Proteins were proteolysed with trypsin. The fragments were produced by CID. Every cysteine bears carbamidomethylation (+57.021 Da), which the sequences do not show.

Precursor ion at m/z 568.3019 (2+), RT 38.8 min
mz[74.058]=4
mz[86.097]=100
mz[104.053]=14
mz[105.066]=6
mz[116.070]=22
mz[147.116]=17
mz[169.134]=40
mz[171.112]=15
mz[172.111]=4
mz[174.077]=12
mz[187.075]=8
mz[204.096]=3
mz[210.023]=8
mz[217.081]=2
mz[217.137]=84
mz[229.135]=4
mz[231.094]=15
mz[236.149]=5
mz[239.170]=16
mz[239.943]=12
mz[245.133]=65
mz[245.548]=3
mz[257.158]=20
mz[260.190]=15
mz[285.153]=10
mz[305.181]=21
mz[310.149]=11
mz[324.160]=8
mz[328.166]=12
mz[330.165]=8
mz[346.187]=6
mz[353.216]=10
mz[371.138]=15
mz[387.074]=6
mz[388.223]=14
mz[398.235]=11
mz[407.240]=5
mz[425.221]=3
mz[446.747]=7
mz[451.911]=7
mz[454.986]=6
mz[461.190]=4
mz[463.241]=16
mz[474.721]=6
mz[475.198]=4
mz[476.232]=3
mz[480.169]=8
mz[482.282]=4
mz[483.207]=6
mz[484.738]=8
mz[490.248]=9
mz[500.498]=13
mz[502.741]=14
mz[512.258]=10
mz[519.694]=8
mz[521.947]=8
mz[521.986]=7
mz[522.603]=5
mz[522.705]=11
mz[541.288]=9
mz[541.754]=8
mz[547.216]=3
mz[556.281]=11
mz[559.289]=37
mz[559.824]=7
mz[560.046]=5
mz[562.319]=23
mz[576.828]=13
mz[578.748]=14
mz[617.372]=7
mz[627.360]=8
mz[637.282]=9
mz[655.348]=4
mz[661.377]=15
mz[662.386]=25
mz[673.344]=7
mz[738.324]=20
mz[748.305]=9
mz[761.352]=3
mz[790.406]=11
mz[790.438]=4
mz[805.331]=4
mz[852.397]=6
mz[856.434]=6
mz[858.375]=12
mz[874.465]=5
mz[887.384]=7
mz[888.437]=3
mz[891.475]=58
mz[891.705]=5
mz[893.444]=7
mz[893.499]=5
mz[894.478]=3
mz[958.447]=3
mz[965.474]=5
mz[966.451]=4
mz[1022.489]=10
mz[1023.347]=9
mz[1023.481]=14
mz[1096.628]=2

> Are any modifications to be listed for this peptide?
No, none.

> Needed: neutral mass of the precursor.
First m/z − 1.00728, then × 2: 1134.589 Da.

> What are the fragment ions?
86.097 (imm. L/I), 104.053 (imm. M), 217.137 (a2), 245.133 (b2), 305.181 (y3), 328.166 (b3-18), 330.165 (int. TEV), 388.223 (y4-18), 556.281 (b5-18), 559.289 (prec-18^2+), 562.319 (y6), 655.348 (b6-18), 661.377 (y7), 790.438 (y8), 874.465 (y9-17), 888.437 (b9), 891.475 (y9)

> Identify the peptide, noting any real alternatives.
LMTEVVGTGTK (confident)

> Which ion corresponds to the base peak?
m/z 86.097 is imm. L/I: the immonium ion of leucine or isoleucine.

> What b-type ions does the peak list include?
b2 and b9.

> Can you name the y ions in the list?
y3, y6, y7, y8 and y9.